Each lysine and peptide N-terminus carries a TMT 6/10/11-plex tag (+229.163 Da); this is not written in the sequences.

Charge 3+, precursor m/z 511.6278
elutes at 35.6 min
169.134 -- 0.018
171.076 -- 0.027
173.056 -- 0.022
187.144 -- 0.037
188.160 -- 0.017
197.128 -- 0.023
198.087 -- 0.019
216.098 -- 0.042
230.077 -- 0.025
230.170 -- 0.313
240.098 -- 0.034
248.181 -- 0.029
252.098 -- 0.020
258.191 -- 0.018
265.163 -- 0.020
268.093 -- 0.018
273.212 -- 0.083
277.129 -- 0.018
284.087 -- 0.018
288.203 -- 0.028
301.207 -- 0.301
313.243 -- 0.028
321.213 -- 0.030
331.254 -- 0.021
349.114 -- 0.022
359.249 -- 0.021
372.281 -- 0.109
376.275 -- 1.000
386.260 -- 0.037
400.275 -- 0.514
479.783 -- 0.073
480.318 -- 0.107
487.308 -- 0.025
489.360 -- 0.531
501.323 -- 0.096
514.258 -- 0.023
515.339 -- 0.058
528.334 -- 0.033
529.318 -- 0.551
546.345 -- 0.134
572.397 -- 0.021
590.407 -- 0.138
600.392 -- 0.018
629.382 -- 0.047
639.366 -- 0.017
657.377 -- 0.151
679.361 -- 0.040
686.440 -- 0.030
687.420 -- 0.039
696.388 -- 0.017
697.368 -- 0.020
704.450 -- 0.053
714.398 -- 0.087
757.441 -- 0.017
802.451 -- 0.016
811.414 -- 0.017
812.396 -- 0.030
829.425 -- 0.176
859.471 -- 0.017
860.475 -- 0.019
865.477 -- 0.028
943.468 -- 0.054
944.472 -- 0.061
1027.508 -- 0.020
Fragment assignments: 376.275 -> y1 +K, 489.360 -> y2 +L, 590.407 -> y3 +T, 704.450 -> y4 +N, 301.207 -> b1 +A, 400.275 -> b2 +V, 529.318 -> b3 +E, 657.377 -> b4 +Q, 714.398 -> b5 +G, 829.425 -> b6 +D, 943.468 -> b7 +N, 359.249 -> y1-17, 572.397 -> y3-18, 686.440 -> y4-18, 687.420 -> y4-17, 802.451 -> y5-17, 859.471 -> y6-17, 639.366 -> b4-18, 696.388 -> b5-18, 697.368 -> b5-17, 811.414 -> b6-18, 812.396 -> b6-17, 273.212 -> a1, 372.281 -> a2, 501.323 -> a3, 629.382 -> a4, 173.056 -> int. GD, 198.087 -> int. NT-18, 216.098 -> int. NT, 230.077 -> int. DN, 230.170 -> whole tag, 944.472 -> b7 13C
Call: AVEQGDNTLK - 0.99
Calculated monoisotopic mass: 1531.8612 Da; Precursor error: +0.3 ppm; Explained intensity: 81%; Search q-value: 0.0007; Taxon: Drosophila melanogaster; Order taken from the database: none

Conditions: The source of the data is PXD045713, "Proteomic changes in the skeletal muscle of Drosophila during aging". The sample was obtained from Drosophila melanogaster. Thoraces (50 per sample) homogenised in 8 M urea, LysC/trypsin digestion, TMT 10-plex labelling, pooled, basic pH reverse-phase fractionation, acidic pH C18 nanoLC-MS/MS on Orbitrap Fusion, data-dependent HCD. Digested with trypsin. Note that the data were acquired on Orbitrap Fusion with HCD fragmentation.